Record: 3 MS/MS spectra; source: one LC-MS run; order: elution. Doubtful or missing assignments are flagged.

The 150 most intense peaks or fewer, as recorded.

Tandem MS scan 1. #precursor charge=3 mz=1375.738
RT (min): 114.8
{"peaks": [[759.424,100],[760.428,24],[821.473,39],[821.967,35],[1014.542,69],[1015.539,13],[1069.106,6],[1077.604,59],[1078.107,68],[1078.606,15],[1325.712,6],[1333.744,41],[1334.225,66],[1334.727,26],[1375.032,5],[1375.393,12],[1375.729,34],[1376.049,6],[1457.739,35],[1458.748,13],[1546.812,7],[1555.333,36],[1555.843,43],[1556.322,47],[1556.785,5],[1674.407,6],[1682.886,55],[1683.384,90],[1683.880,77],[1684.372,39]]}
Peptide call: unassigned

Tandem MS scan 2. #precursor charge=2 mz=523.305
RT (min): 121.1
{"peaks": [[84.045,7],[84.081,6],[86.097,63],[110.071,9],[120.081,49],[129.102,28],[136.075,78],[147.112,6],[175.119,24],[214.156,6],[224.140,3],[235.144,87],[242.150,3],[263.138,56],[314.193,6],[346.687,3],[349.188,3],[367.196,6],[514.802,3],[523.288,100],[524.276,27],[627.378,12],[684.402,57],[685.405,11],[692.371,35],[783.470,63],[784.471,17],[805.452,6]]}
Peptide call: VYVGPLIER
Reliability: 80%
Could also be: another sequence or form (20%)
Peaks accounted for: 84.045: immonium E-H2O, 86.097: immonium L/I, 136.075: immonium Y, 175.119: y1, 235.144: a2, 263.138: b2, 314.193: y5 2+, 627.378: y5, 684.402: y6, 685.405: y6 M+1, 783.470: y7, 784.471: y7 M+1

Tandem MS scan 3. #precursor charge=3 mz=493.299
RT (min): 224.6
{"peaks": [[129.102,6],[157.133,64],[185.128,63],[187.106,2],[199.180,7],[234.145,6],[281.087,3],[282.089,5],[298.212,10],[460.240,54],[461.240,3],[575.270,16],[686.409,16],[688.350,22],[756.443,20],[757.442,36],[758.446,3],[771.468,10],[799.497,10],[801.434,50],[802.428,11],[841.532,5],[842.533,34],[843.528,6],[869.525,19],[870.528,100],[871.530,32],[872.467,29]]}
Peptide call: unidentified

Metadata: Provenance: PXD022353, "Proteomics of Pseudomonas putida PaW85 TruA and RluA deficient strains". Sample from Pseudomonas putida KT2440. Cells grown in M9 glucose + casamino acids to mid-log (OD580 ~1.0); whole-cell proteome trypsin digested; label-free LC-MS/MS on Agilent 1200 nanoLC with LTQ Orbitrap XL; MaxQuant/Perseus quantification. Recorded for this sample: strain: PaW85 (KT2440 isogenic); material: whole cells; genotype: wild type; medium: M9 glucose + casamino acids; time: mid-log phase. Digestion protease: trypsin. The mass spectrometer used for acquisition was LTQ Orbitrap XL.